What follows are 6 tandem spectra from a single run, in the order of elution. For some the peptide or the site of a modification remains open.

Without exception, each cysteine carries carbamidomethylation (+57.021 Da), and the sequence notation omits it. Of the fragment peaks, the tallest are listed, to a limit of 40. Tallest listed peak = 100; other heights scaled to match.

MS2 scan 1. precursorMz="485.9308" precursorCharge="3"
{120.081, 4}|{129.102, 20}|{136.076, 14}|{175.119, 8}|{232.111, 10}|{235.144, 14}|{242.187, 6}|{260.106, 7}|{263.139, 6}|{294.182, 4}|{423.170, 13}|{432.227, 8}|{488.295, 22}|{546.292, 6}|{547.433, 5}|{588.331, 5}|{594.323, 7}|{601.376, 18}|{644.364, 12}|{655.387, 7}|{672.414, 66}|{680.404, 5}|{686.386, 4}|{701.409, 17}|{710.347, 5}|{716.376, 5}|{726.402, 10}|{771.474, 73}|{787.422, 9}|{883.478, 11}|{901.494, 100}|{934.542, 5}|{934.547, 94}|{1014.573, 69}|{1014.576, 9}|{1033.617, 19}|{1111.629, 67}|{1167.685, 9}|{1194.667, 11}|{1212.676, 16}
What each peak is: imm Y at 136.076, y1 at 175.119, internal CV-CO at 232.111, a2 at 235.144, internal CV at 260.106, b2 at 263.139, b3 at 423.170, y4 at 488.295, y5 at 601.376, y6-NH3 at 655.387, y6 at 672.414, y8 at 934.547, y9 at 1033.617
Best hit: VYCVYVAIGQKR
Confidence: 0.99
Elemental formula: C66H106N18O17S; Calculated monoisotopic mass: 1454.7704 Da; Explained intensity: 37%; Bonds covered: 7 of 11; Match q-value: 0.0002; Protein's organism: Chlamydomonas reinhardtii
Looks chimeric with: LKTPLEALRPGMK [z=3] - b2 at 242.187, y4 at 432.227, y5 at 588.331, y6 at 701.409, y8 at 901.494, y9 at 1014.576, y10 at 1111.629, y11 at 1212.676

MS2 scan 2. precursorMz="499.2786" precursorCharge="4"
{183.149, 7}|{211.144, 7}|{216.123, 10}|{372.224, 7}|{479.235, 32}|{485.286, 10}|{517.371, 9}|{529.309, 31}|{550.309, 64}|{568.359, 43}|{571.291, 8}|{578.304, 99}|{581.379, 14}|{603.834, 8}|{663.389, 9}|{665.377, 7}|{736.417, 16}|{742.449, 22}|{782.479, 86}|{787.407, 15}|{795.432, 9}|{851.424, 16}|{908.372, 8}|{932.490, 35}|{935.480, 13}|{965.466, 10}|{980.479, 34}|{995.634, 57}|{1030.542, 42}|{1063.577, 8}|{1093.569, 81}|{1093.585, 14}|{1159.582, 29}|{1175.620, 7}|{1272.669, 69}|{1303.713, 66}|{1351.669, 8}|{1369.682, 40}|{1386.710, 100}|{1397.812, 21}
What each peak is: y3 at 372.224, b4 at 479.235, a5 at 550.309, b5 at 578.304, y10^2 at 603.834, y5 at 665.377, y6 at 736.417, y8 at 980.479, y9 at 1093.569, y11 at 1303.713
Best hit: (-17.03)-QRPNVIPIIEDARHPQK
Confidence: 0.99
Elemental formula: C88H144N28O25; Calculated monoisotopic mass: 1993.0857 Da; Explained intensity: 35%; Bonds covered: 9 of 16; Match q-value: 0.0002; Protein's organism: Chlamydomonas reinhardtii

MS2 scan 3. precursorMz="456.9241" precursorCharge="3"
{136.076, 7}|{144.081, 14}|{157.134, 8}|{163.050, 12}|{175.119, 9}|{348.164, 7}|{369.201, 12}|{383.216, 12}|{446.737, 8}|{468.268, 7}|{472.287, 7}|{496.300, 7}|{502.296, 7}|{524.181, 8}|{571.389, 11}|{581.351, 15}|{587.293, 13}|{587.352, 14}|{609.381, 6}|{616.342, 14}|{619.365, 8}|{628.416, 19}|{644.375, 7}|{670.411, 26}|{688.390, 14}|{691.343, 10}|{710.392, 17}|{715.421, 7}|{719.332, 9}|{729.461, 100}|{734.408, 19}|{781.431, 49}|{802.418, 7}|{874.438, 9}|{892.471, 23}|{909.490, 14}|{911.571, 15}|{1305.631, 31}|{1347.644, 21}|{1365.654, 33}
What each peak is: y6 at 502.296, y8 at 644.375, y9 at 715.421
Best hit: GLAGVAGGAAAAAAAAAK
Confidence: 0.60
Runners-up: other, probability 0.40

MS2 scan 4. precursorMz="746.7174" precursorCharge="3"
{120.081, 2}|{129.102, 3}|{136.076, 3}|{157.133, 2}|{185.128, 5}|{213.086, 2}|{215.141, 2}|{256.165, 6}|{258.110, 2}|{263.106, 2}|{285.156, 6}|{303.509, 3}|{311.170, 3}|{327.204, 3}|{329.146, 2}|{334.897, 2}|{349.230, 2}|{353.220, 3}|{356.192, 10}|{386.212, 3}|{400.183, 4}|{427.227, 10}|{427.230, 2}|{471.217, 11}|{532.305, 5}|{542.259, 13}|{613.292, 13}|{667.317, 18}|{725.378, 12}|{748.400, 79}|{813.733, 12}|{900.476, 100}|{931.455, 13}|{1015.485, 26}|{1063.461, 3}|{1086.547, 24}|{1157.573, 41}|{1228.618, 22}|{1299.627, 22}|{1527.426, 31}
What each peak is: y1-H2O at 129.102, a2 at 157.133, b2 at 185.128, b3 at 256.165, internal AAD at 258.110, internal AAAA at 285.156, b4 at 327.204, internal AAAD at 329.146, y5 at 532.305, y9 at 900.476, y11 at 1086.547, y12 at 1157.573, y13 at 1228.618
Best hit: LAAAAAADAAAAAAAADPEAADKAAK
Confidence: 0.90
Elemental formula: C94H156N28O35; Calculated monoisotopic mass: 2237.1288 Da; Explained intensity: 42%; Bonds covered: 8 of 25; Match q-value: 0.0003; Protein's organism: Chlamydomonas reinhardtii

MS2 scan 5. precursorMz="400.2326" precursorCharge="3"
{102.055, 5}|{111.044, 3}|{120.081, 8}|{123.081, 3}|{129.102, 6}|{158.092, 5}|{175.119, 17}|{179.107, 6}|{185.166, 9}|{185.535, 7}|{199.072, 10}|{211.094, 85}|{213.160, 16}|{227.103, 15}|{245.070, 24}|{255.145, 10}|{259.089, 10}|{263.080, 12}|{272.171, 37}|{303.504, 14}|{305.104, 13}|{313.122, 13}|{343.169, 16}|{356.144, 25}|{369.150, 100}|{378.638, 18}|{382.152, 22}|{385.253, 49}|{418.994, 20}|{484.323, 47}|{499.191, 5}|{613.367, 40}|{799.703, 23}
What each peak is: imm E at 102.055, imm F at 120.081, y1-NH3 at 158.092, y1 at 175.119, a2 at 185.166, b2 at 213.160, y2-NH3 at 255.145, y2 at 272.171, internal PEE at 356.144, y3 at 385.253, y4 at 484.323, y5 at 613.367
Best hit: LVFPEEVLPR
Confidence: 0.99
Elemental formula: C57H91N13O15; Calculated monoisotopic mass: 1197.6758 Da; Explained intensity: 39%; Bonds covered: 6 of 9; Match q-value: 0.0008; Protein's organism: Chlamydomonas reinhardtii

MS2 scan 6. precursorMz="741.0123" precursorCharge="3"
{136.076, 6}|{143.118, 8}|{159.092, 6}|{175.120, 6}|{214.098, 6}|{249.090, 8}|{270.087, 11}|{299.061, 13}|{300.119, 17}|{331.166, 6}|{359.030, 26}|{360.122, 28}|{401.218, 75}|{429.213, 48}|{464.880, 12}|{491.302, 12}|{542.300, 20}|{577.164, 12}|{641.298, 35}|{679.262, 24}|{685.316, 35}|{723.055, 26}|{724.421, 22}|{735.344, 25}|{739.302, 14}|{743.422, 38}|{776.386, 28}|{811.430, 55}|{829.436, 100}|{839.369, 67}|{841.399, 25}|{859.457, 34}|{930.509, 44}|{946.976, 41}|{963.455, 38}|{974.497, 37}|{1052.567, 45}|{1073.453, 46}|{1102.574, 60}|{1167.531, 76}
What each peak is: y1 at 175.120, a4 at 401.218, b4 at 429.213, b5 at 542.300, y5 at 641.298, prec-NH3^3 at 735.344, y6-NH3 at 739.302, y7-CH4SO at 839.369, y9 at 1073.453
Best hit: (-17.03)-QFGIIVM(+15.99)TTSAGIM(+15.99)DHEEAR
Confidence: 0.90
Elemental formula: C94H149N25O33S2; Calculated monoisotopic mass: 2220.0191 Da; Explained intensity: 27%; Bonds covered: 5 of 19; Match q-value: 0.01; Protein's organism: Chlamydomonas reinhardtii

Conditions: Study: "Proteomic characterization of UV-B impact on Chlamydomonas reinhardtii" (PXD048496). Sample: Chlamydomonas reinhardtii. The sample: material: cells, membrane-enriched pellet; treatment: UV-B; time: 16 h; medium: High Salt Medium. Proteins were proteolysed with trypsin. Data were collected on Q Exactive HF.